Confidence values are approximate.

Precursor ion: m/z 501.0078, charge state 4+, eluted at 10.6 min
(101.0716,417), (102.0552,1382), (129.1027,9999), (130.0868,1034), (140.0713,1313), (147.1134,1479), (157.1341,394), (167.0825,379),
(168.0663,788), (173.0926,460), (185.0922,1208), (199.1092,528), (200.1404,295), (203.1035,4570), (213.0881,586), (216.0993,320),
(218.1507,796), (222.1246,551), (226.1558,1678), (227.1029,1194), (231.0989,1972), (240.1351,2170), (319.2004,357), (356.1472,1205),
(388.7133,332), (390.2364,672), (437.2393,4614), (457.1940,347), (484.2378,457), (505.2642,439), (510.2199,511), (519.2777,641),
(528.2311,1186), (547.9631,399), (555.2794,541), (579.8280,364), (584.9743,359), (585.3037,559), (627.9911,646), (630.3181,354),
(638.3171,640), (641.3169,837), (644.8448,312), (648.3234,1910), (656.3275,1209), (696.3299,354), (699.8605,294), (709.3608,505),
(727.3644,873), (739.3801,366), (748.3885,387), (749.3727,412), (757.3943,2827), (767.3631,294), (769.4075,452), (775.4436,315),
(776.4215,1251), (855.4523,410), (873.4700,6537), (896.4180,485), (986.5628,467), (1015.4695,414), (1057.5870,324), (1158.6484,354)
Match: TEEKPEETAIPKEEATAK
Chance of being right: 99%
Precursor error: +3.5 ppm | Organism: Saccharomyces cerevisiae | Precursor neutral mass: 2000.002 Da | Order not fixed by the main ion series: T1-E2, P5-E7
Identified fragments: [(147.1134, "y1"), (218.1507, "y2"), (319.2004, "y3"), (390.2364, "y4"), (519.2777, "y5"), (648.3234, "y6"), (776.4215, "y7"), (388.7133, "y7^2"), (873.4700, "y8"), (437.2393, "y8^2"), (986.5628, "y9"), (1057.5870, "y10"), (1158.6484, "y11"), (579.8280, "y11^2"), (757.3943, "y14^2"), (505.2642, "y14^3"), (547.9631, "y15^3"), (231.0989, "b2"), (1015.4695, "b9"), (129.1027, "y1-H2O"), (130.0868, "y1-NH3"), (200.1404, "y2-H2O"), (630.3181, "y6-H2O"), (855.4523, "y8-H2O"), (699.8605, "y13-H2O^2"), (748.3885, "y14-H2O^2"), (213.0881, "b2-H2O"), (696.3299, "b6-H2O"), (203.1035, "a2"), (173.0926, "internal TA"), (199.1092, "internal PE-CO"), (226.1558, "internal KP"), (227.1029, "internal PE"), (356.1472, "internal PEE"), (457.1940, "internal PEET"), (528.2311, "internal PEETA"), (555.2794, "internal PKEEA"), (641.3169, "internal PEETAI"), (656.3275, "internal PKEEAT"), (102.0552, "Imm-E")]

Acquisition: Sampled organism(s): Saccharomyces cerevisiae. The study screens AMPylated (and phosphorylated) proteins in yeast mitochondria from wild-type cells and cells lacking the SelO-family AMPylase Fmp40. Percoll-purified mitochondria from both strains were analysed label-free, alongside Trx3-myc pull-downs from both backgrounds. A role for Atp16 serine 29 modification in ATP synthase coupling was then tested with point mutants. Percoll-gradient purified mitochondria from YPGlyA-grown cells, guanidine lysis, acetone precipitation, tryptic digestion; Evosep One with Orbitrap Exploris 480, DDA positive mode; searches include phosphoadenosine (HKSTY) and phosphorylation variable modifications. Experimental condition: material: mitochondria; genotype: wild type; method: Orbitrap Exploris 480, DDA positive mode. Protein cleavage by trypsin. Acquired with HCD fragmentation.